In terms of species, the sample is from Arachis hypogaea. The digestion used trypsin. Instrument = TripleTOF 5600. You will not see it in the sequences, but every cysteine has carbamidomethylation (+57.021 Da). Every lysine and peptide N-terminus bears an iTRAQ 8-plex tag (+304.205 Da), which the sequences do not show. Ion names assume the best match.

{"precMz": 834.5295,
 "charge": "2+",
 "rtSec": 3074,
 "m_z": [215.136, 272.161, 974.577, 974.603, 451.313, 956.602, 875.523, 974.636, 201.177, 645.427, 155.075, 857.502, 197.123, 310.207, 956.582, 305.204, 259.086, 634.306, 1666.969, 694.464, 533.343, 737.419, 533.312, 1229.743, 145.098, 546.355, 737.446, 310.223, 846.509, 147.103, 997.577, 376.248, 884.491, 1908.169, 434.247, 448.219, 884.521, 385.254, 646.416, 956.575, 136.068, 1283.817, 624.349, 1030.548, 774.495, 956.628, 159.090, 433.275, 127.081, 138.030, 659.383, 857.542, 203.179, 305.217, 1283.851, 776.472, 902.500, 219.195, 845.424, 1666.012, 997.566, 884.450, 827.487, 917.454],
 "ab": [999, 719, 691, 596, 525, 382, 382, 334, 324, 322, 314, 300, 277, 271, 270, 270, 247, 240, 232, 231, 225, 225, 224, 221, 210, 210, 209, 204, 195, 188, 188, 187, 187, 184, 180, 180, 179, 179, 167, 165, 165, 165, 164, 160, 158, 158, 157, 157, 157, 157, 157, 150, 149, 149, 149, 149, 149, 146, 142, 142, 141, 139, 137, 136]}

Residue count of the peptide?
14 residues long.

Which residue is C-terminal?
Valine (V).

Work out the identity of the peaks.
y2 215.136
y3 272.161
b1 376.248
b3 546.355
b4 645.427
b6-H2O 857.502
b6 875.523
b7-H2O 956.575
b7 974.577

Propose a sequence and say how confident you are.
ALGVETVPVLIGPV [high]

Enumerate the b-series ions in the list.
b1, b3, b4, b6 and b7.

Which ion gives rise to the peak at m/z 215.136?
The signal at m/z 215.136 corresponds to y2, namely the last 2 residues (PV), charge 1+.